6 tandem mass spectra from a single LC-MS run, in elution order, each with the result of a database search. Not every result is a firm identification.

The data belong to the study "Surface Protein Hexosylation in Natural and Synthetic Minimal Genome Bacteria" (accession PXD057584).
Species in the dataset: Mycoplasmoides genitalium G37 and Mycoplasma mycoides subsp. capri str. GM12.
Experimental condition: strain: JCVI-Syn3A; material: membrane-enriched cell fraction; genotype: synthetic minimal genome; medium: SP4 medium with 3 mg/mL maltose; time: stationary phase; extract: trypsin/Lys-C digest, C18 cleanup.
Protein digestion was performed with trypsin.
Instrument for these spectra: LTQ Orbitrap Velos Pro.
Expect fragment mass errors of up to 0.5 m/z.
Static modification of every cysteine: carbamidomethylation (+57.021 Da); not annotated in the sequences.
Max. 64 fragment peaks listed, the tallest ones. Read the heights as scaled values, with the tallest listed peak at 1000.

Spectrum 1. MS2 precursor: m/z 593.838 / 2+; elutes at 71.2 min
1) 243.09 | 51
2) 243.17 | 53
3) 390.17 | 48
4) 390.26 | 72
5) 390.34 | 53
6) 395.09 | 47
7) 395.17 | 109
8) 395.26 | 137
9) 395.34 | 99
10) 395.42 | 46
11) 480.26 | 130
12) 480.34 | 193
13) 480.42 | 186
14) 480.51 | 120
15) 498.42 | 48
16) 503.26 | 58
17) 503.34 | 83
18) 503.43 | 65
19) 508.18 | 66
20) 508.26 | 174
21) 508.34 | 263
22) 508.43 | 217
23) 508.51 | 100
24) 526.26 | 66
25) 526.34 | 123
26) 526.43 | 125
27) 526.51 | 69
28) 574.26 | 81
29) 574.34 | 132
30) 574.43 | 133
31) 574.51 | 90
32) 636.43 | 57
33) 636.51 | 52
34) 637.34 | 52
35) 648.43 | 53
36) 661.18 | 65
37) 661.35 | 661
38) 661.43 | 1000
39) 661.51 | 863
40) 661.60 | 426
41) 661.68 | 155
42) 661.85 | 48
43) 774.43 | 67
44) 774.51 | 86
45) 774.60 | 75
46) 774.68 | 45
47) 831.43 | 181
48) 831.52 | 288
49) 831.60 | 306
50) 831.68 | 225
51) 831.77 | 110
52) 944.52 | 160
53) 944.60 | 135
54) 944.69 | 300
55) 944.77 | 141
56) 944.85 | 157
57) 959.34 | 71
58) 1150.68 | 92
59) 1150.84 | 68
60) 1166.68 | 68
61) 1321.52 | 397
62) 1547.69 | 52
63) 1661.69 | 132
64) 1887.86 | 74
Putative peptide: ELLGISAIQDK (confidence 0.90)
Mods: none | Monoisotopic mass: 1185.6605 Da | Order not fixed by the main ion series: E1-L2, Q9-K11
Ions assigned:
1) 243.09 | 51 none
2) 243.17 | 53 b2
3) 390.17 | 48 none
4) 390.26 | 72 y3
5) 390.34 | 53 none
6) 395.09 | 47 none
7) 395.17 | 109 none
8) 395.26 | 137 b4-H2O
9) 395.34 | 99 none
10) 395.42 | 46 none
11) 480.26 | 130 none
12) 480.34 | 193 none
13) 480.42 | 186 none
14) 480.51 | 120 none
15) 498.42 | 48 a5
16) 503.26 | 58 none
17) 503.34 | 83 y4
18) 503.43 | 65 none
19) 508.18 | 66 none
20) 508.26 | 174 none
21) 508.34 | 263 b5-H2O
22) 508.43 | 217 none
23) 508.51 | 100 none
24) 526.26 | 66 none
25) 526.34 | 123 none
26) 526.43 | 125 b5
27) 526.51 | 69 none
28) 574.26 | 81 none
29) 574.34 | 132 none
30) 574.43 | 133 y5
31) 574.51 | 90 none
32) 636.43 | 57 none
33) 636.51 | 52 none
34) 637.34 | 52 none
35) 648.43 | 53 none
36) 661.18 | 65 none
37) 661.35 | 661 none
38) 661.43 | 1000 y6
39) 661.51 | 863 none
40) 661.60 | 426 none
41) 661.68 | 155 none
42) 661.85 | 48 none
43) 774.43 | 67 none
44) 774.51 | 86 y7
45) 774.60 | 75 none
46) 774.68 | 45 none
47) 831.43 | 181 none
48) 831.52 | 288 none
49) 831.60 | 306 y8
50) 831.68 | 225 none
51) 831.77 | 110 none
52) 944.52 | 160 none
53) 944.60 | 135 none
54) 944.69 | 300 y9
55) 944.77 | 141 none
56) 944.85 | 157 none
57) 959.34 | 71 none
58) 1150.68 | 92 none
59) 1150.84 | 68 none
60) 1166.68 | 68 none
61) 1321.52 | 397 none
62) 1547.69 | 52 none
63) 1661.69 | 132 none
64) 1887.86 | 74 none

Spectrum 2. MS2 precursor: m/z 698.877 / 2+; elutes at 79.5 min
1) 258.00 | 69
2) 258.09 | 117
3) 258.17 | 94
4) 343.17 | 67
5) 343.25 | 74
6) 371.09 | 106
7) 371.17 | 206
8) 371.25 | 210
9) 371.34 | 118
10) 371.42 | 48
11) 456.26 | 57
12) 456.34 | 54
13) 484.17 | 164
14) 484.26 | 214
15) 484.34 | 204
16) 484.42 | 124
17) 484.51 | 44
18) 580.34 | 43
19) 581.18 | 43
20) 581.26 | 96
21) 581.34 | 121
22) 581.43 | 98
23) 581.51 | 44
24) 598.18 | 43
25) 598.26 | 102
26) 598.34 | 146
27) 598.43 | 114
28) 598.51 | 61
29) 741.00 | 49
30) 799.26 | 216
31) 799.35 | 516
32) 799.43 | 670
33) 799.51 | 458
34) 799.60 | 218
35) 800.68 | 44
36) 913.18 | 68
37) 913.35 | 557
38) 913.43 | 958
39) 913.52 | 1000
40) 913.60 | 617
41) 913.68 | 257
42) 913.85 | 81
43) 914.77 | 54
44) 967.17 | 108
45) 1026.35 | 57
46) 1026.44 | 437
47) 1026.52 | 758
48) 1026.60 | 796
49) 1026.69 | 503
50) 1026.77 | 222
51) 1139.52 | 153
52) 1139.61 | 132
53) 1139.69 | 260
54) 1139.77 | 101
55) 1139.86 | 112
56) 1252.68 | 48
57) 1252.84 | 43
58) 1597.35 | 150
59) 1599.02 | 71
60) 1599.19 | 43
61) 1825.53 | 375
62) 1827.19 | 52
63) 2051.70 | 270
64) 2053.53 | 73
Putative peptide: SGLIINPYFSGTK (confidence 0.90)
Mods: none | Monoisotopic mass: 1395.7398 Da | Order not fixed by the main ion series: S1-G2, P7-K13
Ions assigned:
1) 258.00 | 69 none
2) 258.09 | 117 b3
3) 258.17 | 94 none
4) 343.17 | 67 none
5) 343.25 | 74 a4
6) 371.09 | 106 none
7) 371.17 | 206 none
8) 371.25 | 210 b4
9) 371.34 | 118 none
10) 371.42 | 48 none
11) 456.26 | 57 a5
12) 456.34 | 54 none
13) 484.17 | 164 none
14) 484.26 | 214 b5
15) 484.34 | 204 none
16) 484.42 | 124 none
17) 484.51 | 44 none
18) 580.34 | 43 b6-H2O
19) 581.18 | 43 none
20) 581.26 | 96 none
21) 581.34 | 121 b6-NH3
22) 581.43 | 98 none
23) 581.51 | 44 none
24) 598.18 | 43 none
25) 598.26 | 102 none
26) 598.34 | 146 b6
27) 598.43 | 114 none
28) 598.51 | 61 none
29) 741.00 | 49 none
30) 799.26 | 216 none
31) 799.35 | 516 none
32) 799.43 | 670 y7
33) 799.51 | 458 none
34) 799.60 | 218 none
35) 800.68 | 44 none
36) 913.18 | 68 none
37) 913.35 | 557 none
38) 913.43 | 958 none
39) 913.52 | 1000 y8
40) 913.60 | 617 none
41) 913.68 | 257 none
42) 913.85 | 81 none
43) 914.77 | 54 none
44) 967.17 | 108 none
45) 1026.35 | 57 none
46) 1026.44 | 437 none
47) 1026.52 | 758 none
48) 1026.60 | 796 y9
49) 1026.69 | 503 none
50) 1026.77 | 222 none
51) 1139.52 | 153 none
52) 1139.61 | 132 none
53) 1139.69 | 260 y10
54) 1139.77 | 101 none
55) 1139.86 | 112 none
56) 1252.68 | 48 y11
57) 1252.84 | 43 none
58) 1597.35 | 150 none
59) 1599.02 | 71 none
60) 1599.19 | 43 none
61) 1825.53 | 375 none
62) 1827.19 | 52 none
63) 2051.70 | 270 none
64) 2053.53 | 73 none

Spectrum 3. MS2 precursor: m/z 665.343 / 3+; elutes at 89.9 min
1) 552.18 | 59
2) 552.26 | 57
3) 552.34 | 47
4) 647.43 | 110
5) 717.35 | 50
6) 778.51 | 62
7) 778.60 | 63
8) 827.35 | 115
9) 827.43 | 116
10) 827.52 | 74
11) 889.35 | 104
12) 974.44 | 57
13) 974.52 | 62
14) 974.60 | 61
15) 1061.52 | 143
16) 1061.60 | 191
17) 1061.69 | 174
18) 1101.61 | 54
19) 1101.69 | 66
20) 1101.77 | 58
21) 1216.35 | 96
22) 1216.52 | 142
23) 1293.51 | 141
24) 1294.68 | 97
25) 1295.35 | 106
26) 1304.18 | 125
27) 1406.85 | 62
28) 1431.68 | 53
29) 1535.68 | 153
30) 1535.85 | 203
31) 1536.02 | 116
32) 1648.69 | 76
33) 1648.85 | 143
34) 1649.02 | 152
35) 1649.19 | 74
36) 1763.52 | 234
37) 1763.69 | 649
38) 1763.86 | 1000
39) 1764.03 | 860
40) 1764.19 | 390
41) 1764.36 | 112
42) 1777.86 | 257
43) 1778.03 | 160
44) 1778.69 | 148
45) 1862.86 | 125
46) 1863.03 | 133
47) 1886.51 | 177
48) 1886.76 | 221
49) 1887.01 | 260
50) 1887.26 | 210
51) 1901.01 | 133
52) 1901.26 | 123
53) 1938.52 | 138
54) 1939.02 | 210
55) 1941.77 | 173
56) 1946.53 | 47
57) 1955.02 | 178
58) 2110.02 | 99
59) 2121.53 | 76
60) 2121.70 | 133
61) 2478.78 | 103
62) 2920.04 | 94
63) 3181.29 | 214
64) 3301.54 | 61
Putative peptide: MVDLENKEQEILELYK (confidence 0.90)
Mods: none | Monoisotopic mass: 1993.0078 Da | Order not fixed by the main ion series: N6-E10, E13-K16
Ions assigned:
1) 552.18 | 59 y4
2) 552.26 | 57 none
3) 552.34 | 47 none
4) 647.43 | 110 none
5) 717.35 | 50 none
6) 778.51 | 62 none
7) 778.60 | 63 y6
8) 827.35 | 115 none
9) 827.43 | 116 none
10) 827.52 | 74 none
11) 889.35 | 104 y7-H2O
12) 974.44 | 57 none
13) 974.52 | 62 none
14) 974.60 | 61 none
15) 1061.52 | 143 none
16) 1061.60 | 191 none
17) 1061.69 | 174 none
18) 1101.61 | 54 none
19) 1101.69 | 66 none
20) 1101.77 | 58 none
21) 1216.35 | 96 none
22) 1216.52 | 142 b10
23) 1293.51 | 141 none
24) 1294.68 | 97 none
25) 1295.35 | 106 none
26) 1304.18 | 125 none
27) 1406.85 | 62 y11
28) 1431.68 | 53 none
29) 1535.68 | 153 none
30) 1535.85 | 203 y12
31) 1536.02 | 116 none
32) 1648.69 | 76 none
33) 1648.85 | 143 none
34) 1649.02 | 152 y13
35) 1649.19 | 74 none
36) 1763.52 | 234 none
37) 1763.69 | 649 none
38) 1763.86 | 1000 y14
39) 1764.03 | 860 none
40) 1764.19 | 390 none
41) 1764.36 | 112 none
42) 1777.86 | 257 none
43) 1778.03 | 160 none
44) 1778.69 | 148 none
45) 1862.86 | 125 none
46) 1863.03 | 133 y15
47) 1886.51 | 177 none
48) 1886.76 | 221 none
49) 1887.01 | 260 none
50) 1887.26 | 210 none
51) 1901.01 | 133 none
52) 1901.26 | 123 none
53) 1938.52 | 138 none
54) 1939.02 | 210 none
55) 1941.77 | 173 none
56) 1946.53 | 47 none
57) 1955.02 | 178 none
58) 2110.02 | 99 none
59) 2121.53 | 76 none
60) 2121.70 | 133 none
61) 2478.78 | 103 none
62) 2920.04 | 94 none
63) 3181.29 | 214 none
64) 3301.54 | 61 none

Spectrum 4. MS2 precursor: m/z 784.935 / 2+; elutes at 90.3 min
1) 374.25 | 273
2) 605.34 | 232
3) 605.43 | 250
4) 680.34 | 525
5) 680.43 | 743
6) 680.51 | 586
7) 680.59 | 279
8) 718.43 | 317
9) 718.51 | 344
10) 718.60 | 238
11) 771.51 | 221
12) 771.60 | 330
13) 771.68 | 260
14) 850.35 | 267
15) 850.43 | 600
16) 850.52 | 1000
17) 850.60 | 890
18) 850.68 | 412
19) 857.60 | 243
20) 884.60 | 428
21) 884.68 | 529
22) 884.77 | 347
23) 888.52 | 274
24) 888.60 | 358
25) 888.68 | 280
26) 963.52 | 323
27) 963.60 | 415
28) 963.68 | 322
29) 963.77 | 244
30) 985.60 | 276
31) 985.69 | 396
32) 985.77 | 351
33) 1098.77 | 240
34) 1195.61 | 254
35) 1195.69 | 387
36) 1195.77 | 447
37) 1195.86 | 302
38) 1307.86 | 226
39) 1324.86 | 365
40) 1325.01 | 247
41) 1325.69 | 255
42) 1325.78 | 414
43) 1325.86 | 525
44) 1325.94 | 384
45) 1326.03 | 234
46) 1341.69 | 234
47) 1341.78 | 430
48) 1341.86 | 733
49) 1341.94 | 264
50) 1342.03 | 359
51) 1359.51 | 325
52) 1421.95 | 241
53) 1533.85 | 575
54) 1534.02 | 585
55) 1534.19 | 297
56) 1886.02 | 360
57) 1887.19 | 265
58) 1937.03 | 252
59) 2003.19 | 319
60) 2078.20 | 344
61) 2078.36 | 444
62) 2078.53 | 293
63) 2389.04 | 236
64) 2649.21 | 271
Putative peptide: NIDQIQQELINLK (confidence 0.80)
Ions assigned:
1) 374.25 | 273 y3
2) 605.34 | 232 none
3) 605.43 | 250 none
4) 680.34 | 525 none
5) 680.43 | 743 none
6) 680.51 | 586 none
7) 680.59 | 279 none
8) 718.43 | 317 none
9) 718.51 | 344 none
10) 718.60 | 238 none
11) 771.51 | 221 none
12) 771.60 | 330 none
13) 771.68 | 260 none
14) 850.35 | 267 none
15) 850.43 | 600 none
16) 850.52 | 1000 none
17) 850.60 | 890 none
18) 850.68 | 412 none
19) 857.60 | 243 y7
20) 884.60 | 428 none
21) 884.68 | 529 none
22) 884.77 | 347 none
23) 888.52 | 274 none
24) 888.60 | 358 none
25) 888.68 | 280 none
26) 963.52 | 323 none
27) 963.60 | 415 none
28) 963.68 | 322 none
29) 963.77 | 244 none
30) 985.60 | 276 none
31) 985.69 | 396 y8
32) 985.77 | 351 none
33) 1098.77 | 240 y9
34) 1195.61 | 254 none
35) 1195.69 | 387 none
36) 1195.77 | 447 b10
37) 1195.86 | 302 none
38) 1307.86 | 226 none
39) 1324.86 | 365 y11-NH3
40) 1325.01 | 247 none
41) 1325.69 | 255 none
42) 1325.78 | 414 none
43) 1325.86 | 525 none
44) 1325.94 | 384 none
45) 1326.03 | 234 none
46) 1341.69 | 234 none
47) 1341.78 | 430 none
48) 1341.86 | 733 y11
49) 1341.94 | 264 none
50) 1342.03 | 359 none
51) 1359.51 | 325 none
52) 1421.95 | 241 none
53) 1533.85 | 575 none
54) 1534.02 | 585 none
55) 1534.19 | 297 none
56) 1886.02 | 360 none
57) 1887.19 | 265 none
58) 1937.03 | 252 none
59) 2003.19 | 319 none
60) 2078.20 | 344 none
61) 2078.36 | 444 none
62) 2078.53 | 293 none
63) 2389.04 | 236 none
64) 2649.21 | 271 none

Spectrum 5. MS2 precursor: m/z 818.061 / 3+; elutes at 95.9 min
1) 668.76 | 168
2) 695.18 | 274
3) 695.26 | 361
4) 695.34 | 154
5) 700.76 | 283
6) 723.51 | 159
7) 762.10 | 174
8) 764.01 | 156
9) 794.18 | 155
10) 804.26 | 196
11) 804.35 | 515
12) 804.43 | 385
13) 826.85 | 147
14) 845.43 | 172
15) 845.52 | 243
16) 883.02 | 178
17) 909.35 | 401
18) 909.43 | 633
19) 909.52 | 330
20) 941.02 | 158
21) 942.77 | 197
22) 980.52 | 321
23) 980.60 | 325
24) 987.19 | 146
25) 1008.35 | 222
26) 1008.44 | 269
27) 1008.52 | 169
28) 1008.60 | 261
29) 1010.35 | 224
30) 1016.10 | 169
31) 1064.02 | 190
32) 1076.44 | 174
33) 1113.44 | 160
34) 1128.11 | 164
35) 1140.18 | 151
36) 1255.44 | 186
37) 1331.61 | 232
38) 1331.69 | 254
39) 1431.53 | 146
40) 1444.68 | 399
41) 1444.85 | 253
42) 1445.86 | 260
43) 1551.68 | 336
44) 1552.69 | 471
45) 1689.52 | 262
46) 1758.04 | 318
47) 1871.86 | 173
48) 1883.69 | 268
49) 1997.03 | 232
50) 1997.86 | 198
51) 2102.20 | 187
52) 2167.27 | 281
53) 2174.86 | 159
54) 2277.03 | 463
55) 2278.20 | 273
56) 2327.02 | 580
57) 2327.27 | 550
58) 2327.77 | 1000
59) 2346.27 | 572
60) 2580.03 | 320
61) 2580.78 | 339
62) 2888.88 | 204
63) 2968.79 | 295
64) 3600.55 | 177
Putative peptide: AAAIIEYLGGEENIVDVDSCASR (confidence 0.90)
Mods: only the fixed ones | Monoisotopic mass: 2451.1588 Da | Order not fixed by the main ion series: A1-E6, Y7-L8, G9-N13, D18-S19, C20-R23
Ions assigned:
1) 668.76 | 168 none
2) 695.18 | 274 none
3) 695.26 | 361 y6
4) 695.34 | 154 none
5) 700.76 | 283 none
6) 723.51 | 159 none
7) 762.10 | 174 none
8) 764.01 | 156 none
9) 794.18 | 155 y7
10) 804.26 | 196 none
11) 804.35 | 515 y15^2
12) 804.43 | 385 none
13) 826.85 | 147 none
14) 845.43 | 172 none
15) 845.52 | 243 b8
16) 883.02 | 178 none
17) 909.35 | 401 none
18) 909.43 | 633 y8
19) 909.52 | 330 none
20) 941.02 | 158 none
21) 942.77 | 197 y17^2
22) 980.52 | 321 none
23) 980.60 | 325 b19^2
24) 987.19 | 146 none
25) 1008.35 | 222 none
26) 1008.44 | 269 y9
27) 1008.52 | 169 none
28) 1008.60 | 261 none
29) 1010.35 | 224 none
30) 1016.10 | 169 none
31) 1064.02 | 190 none
32) 1076.44 | 174 none
33) 1113.44 | 160 none
34) 1128.11 | 164 none
35) 1140.18 | 151 none
36) 1255.44 | 186 none
37) 1331.61 | 232 none
38) 1331.69 | 254 b13
39) 1431.53 | 146 none
40) 1444.68 | 399 b14
41) 1444.85 | 253 none
42) 1445.86 | 260 none
43) 1551.68 | 336 none
44) 1552.69 | 471 none
45) 1689.52 | 262 none
46) 1758.04 | 318 b17
47) 1871.86 | 173 none
48) 1883.69 | 268 y17
49) 1997.03 | 232 none
50) 1997.86 | 198 none
51) 2102.20 | 187 none
52) 2167.27 | 281 none
53) 2174.86 | 159 none
54) 2277.03 | 463 none
55) 2278.20 | 273 none
56) 2327.02 | 580 none
57) 2327.27 | 550 none
58) 2327.77 | 1000 none
59) 2346.27 | 572 none
60) 2580.03 | 320 none
61) 2580.78 | 339 none
62) 2888.88 | 204 none
63) 2968.79 | 295 none
64) 3600.55 | 177 none

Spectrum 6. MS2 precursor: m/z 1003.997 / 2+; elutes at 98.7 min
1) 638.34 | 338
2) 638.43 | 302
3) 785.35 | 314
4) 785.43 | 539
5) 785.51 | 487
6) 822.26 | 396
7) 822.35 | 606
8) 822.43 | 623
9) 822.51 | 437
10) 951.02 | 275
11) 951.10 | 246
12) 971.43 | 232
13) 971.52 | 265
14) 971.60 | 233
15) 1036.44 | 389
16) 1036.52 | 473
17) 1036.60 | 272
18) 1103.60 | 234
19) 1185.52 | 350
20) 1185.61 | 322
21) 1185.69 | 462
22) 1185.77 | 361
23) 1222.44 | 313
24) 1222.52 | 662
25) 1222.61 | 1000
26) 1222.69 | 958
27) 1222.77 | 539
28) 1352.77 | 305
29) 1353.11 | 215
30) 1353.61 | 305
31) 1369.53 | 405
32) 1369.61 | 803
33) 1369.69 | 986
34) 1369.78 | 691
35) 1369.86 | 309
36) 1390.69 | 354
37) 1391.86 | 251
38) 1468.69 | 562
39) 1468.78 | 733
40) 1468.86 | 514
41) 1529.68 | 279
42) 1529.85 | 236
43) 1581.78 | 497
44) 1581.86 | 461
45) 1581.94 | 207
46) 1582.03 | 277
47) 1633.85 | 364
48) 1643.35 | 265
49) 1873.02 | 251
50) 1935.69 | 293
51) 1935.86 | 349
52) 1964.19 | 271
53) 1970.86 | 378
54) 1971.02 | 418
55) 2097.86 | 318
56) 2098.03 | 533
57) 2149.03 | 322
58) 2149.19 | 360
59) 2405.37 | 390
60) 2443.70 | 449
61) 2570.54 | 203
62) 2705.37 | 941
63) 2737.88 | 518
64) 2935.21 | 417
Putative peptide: DPNVIVFGEDVGTEGGVFR (confidence 0.90)
Mods: none | Monoisotopic mass: 2005.9745 Da | Order not fixed by the main ion series: D1-V4, G8-E9, D10-V11, G12-G15, G16-R19
Ions assigned:
1) 638.34 | 338 b6
2) 638.43 | 302 none
3) 785.35 | 314 none
4) 785.43 | 539 b7
5) 785.51 | 487 none
6) 822.26 | 396 none
7) 822.35 | 606 none
8) 822.43 | 623 y8
9) 822.51 | 437 none
10) 951.02 | 275 none
11) 951.10 | 246 none
12) 971.43 | 232 none
13) 971.52 | 265 b9
14) 971.60 | 233 none
15) 1036.44 | 389 none
16) 1036.52 | 473 y10
17) 1036.60 | 272 none
18) 1103.60 | 234 none
19) 1185.52 | 350 none
20) 1185.61 | 322 none
21) 1185.69 | 462 b11
22) 1185.77 | 361 none
23) 1222.44 | 313 none
24) 1222.52 | 662 none
25) 1222.61 | 1000 y12
26) 1222.69 | 958 none
27) 1222.77 | 539 none
28) 1352.77 | 305 none
29) 1353.11 | 215 none
30) 1353.61 | 305 none
31) 1369.53 | 405 none
32) 1369.61 | 803 none
33) 1369.69 | 986 y13
34) 1369.78 | 691 none
35) 1369.86 | 309 none
36) 1390.69 | 354 none
37) 1391.86 | 251 none
38) 1468.69 | 562 none
39) 1468.78 | 733 y14
40) 1468.86 | 514 none
41) 1529.68 | 279 b15
42) 1529.85 | 236 none
43) 1581.78 | 497 y15
44) 1581.86 | 461 none
45) 1581.94 | 207 none
46) 1582.03 | 277 none
47) 1633.85 | 364 none
48) 1643.35 | 265 none
49) 1873.02 | 251 none
50) 1935.69 | 293 none
51) 1935.86 | 349 none
52) 1964.19 | 271 none
53) 1970.86 | 378 none
54) 1971.02 | 418 none
55) 2097.86 | 318 none
56) 2098.03 | 533 none
57) 2149.03 | 322 none
58) 2149.19 | 360 none
59) 2405.37 | 390 none
60) 2443.70 | 449 none
61) 2570.54 | 203 none
62) 2705.37 | 941 none
63) 2737.88 | 518 none
64) 2935.21 | 417 none